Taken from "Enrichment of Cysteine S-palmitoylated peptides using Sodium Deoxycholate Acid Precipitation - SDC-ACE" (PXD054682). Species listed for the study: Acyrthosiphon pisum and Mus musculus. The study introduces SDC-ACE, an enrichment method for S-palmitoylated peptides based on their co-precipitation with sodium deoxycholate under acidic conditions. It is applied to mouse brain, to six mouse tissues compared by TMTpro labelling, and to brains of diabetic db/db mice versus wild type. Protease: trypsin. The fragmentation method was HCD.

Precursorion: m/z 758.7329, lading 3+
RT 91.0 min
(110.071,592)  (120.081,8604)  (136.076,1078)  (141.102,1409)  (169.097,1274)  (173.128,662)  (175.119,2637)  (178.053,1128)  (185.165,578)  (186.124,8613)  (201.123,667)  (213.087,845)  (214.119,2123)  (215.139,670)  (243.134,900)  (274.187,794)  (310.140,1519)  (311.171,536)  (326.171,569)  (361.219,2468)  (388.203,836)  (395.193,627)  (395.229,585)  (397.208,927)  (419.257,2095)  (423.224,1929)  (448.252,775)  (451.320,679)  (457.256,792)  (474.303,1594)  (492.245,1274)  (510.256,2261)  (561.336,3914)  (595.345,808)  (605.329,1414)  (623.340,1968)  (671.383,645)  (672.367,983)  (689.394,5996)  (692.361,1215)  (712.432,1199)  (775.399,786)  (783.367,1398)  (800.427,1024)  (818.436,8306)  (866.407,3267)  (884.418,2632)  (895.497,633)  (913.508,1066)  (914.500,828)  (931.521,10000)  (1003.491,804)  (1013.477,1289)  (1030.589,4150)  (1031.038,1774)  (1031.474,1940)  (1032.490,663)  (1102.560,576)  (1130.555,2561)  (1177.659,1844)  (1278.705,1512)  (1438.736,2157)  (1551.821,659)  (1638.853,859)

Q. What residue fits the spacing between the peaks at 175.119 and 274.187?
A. Here the gap is 99.068, a match for valine (V) with its residue mass of 99.068.

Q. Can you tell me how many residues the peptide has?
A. Length: 20 residues.

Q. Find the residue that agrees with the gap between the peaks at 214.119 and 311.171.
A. Gap 97.052: proline (P), residue mass 97.053.

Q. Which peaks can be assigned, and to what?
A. 175.119 is y1+ +R; 274.187 is y2+ +V; 361.219 is y3+ +S; 474.303 is y4+ +L; 561.336 is y5+ +S; 689.394 is y6+ +Q; 818.436 is y7+ +E; 931.521 is y8+ +L; 1030.589 is y9+ +V; 1177.659 is y10+ +F; 1278.705 is y11+ +T; 1438.736 is y12+ +C[Carbamidomethyl]; 1551.821 is y13+ +I; 1638.853 is y14+ +S; 1031.038 is y18++; 214.119 is b2+ +NV; 311.171 is b3+ +P; 671.383 is y6-H2O+; 672.367 is y6-NH3+; 800.427 is y7-H2O+; 913.508 is y8-H2O+; 914.500 is y8-NH3+; 457.256 is y8-H2O++; 186.124 is a2+; 173.128 is internal LS-CO; 201.123 is internal LS; 213.087 is internal PD; 215.139 is internal LE-CO; 243.134 is internal LE; 310.140 is internal PPD; 326.171 is internal PDL; 423.224 is internal PPDL; 510.256 is internal PPDLS; 623.340 is internal PPDLSI; 120.081 is imm(F)

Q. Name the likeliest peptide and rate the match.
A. {"NVPPDLSIC[Carbamidomethyl]TFVLEQSLSVR": "99%"}